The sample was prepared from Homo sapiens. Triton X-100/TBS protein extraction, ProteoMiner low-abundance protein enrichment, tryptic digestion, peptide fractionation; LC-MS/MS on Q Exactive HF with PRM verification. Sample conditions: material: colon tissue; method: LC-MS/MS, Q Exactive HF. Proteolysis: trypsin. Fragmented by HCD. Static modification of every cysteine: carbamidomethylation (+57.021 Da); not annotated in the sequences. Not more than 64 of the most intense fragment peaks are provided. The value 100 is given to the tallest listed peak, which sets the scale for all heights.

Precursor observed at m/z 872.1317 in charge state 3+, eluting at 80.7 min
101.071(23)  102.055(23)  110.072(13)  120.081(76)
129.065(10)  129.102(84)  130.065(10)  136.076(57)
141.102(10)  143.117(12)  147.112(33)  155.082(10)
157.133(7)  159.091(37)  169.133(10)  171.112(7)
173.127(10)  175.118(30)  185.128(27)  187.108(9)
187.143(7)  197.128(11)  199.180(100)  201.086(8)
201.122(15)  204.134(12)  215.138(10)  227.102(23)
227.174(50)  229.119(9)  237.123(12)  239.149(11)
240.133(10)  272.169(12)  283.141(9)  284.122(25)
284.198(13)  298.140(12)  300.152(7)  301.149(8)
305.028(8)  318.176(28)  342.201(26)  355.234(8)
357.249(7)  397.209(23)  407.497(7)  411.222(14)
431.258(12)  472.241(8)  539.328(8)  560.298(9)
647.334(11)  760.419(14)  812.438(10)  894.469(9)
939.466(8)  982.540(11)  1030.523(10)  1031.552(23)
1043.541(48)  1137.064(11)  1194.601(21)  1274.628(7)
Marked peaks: 147.112 y1, 204.134 y2, 318.176 y3, 431.258 y4, 560.298 y5, 647.334 y6, 760.419 y7, 1043.541 y19^2, 227.174 b2, 342.201 b3, 129.102 y1-H2O, 187.108 y2-NH3, 301.149 y3-NH3, 411.222 b4-H2O, 199.180 a2, 300.152 internal-GIE, 102.055 imm(E)
Best hit: ILDSVGIEADDDRLNKVISELNGK with an M+1 precursor, probability 90%
Mods: none
Calculated monoisotopic mass: 2612.3657 Da
Backbone bonds with an ion: 10 of 23
Protein: Large ribosomal subunit protein P2 (RPLP2, P05387)
Protein positions: 26-49
Protein's organism: Homo sapiens
Stretches of unproven order: S4-V5, G6-V17